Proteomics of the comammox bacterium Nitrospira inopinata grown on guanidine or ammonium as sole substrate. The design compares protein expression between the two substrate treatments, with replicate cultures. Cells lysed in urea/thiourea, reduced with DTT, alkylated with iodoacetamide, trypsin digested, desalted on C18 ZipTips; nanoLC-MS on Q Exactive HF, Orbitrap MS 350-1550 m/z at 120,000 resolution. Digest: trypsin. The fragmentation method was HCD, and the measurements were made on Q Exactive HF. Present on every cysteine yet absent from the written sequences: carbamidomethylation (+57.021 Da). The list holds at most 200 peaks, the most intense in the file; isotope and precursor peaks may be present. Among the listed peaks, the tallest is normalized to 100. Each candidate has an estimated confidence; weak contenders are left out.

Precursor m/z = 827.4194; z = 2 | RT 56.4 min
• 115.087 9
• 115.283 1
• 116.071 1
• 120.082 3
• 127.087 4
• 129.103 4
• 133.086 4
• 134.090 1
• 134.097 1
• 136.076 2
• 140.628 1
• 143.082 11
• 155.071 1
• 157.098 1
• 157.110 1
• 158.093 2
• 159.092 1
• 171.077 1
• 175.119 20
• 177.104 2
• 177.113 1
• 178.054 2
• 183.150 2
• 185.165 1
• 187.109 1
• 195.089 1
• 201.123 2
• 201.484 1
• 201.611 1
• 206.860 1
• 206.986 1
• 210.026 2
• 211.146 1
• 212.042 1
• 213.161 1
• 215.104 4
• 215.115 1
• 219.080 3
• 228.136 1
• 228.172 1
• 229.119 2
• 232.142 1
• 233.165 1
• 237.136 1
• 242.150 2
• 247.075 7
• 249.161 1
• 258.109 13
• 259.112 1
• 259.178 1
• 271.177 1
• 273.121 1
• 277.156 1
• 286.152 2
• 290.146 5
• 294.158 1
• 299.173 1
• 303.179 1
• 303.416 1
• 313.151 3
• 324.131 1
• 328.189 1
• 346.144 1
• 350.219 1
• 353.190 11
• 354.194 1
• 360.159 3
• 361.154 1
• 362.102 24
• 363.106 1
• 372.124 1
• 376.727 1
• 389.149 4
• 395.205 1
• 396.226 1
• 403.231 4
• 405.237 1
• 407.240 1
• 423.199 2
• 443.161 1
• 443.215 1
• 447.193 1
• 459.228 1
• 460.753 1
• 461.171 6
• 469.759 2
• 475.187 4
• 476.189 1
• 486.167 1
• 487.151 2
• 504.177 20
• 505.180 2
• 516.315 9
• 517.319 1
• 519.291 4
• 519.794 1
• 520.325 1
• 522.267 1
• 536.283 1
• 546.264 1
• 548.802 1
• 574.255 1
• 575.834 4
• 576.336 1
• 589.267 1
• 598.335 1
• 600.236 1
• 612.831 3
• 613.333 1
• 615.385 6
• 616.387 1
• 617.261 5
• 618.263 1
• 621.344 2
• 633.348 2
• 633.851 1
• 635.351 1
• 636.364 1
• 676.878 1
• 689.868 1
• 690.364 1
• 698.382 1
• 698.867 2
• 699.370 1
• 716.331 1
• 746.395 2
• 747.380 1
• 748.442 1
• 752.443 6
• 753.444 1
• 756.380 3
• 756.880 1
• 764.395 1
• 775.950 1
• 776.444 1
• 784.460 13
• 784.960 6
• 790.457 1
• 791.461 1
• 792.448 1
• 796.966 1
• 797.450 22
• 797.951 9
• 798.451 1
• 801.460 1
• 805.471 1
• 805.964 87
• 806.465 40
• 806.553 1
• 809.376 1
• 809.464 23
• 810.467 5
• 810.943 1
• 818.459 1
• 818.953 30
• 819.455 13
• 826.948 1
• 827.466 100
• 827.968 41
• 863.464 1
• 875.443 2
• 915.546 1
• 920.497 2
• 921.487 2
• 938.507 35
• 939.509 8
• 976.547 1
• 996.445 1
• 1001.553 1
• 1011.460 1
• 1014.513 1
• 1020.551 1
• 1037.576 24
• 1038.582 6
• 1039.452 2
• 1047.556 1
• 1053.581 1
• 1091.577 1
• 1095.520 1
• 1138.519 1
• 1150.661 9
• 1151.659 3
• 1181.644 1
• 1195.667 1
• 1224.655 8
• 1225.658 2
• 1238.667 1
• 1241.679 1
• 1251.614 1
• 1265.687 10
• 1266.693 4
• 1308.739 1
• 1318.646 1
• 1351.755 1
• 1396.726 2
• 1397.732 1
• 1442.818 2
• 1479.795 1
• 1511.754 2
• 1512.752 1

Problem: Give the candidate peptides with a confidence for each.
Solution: [Carbamyl]-VDMDLVEGHVLIDR, good

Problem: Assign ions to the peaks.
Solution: a1 115.09; b1 143.08; y1-H2O 157.11; y1-NH3 158.09; y1 175.12; int. LV-CO 185.17; int. GH 195.09; int. DL-CO 201.12; int. LV 213.16; int. DM-CO 219.08; int. DL 229.12; int. HV 237.14; int. DM 247.08; b2 258.11; b2 M+1 259.11; y2-NH3 273.12; y2 290.15; int. GHV 294.16; int. EGH 324.13; int. DLV 328.19; int. HVL 350.22; int. MDL 360.16; a3 361.15; int. DMD 362.10; int. DMD M+1 363.11; b3 389.15; y7-H2O^2 396.23; y3 403.23; y7^2 405.24; int. GHVL 407.24; int. VEGH 423.20; int. MDLV 459.23; y8-H2O^2 460.75; y8^2 469.76; int. DMDL 475.19; int. DMDL M+1 476.19; b4-H2O 486.17; b4 504.18; b4 M+1 505.18; y4 516.32; y4 M+1 517.32; y9^2 519.29; y9^2 M+1 519.79; y10^2 575.83; y10^2 M+1 576.34; a5 589.27; y5 615.39; y5 M+1 616.39; b5 617.26; b5 M+1 618.26; y11^2 633.35; y11^2 M+1 633.85; y12-H2O^2 689.87; y12-H2O^2 M+1 690.36; y12^2 698.87; y12^2 M+1 699.37; b6 716.33; y13-H2O^2 747.38; y6 752.44; y6 M+1 753.44; y13^2 756.38; y13^2 M+1 756.88; y7-H2O 791.46; y7 809.46; y7 M+1 810.47; y8-H2O 920.50; y8-NH3 921.49; y8 938.51; y8 M+1 939.51; a9 1011.46; y9-NH3 1020.55; y9 1037.58; y9 M+1 1038.58; b9 1039.45; b10 1138.52; y10 1150.66; y10 M+1 1151.66; b11 1251.61; y11 1265.69; y11 M+1 1266.69; y12 1396.73; y12 M+1 1397.73; y13 1511.75; y13 M+1 1512.75

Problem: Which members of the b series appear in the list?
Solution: b1, b2, b3, b4, b5, b6, b9, b10 and b11.

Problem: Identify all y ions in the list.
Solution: y1, y2, y3, y4, y5, y6, y7, y8, y9, y10, y11, y12 and y13.

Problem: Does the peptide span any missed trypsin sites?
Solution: The peptide contains none.

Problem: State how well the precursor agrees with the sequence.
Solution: Calc. m/z 827.4169, error +3.0 ppm.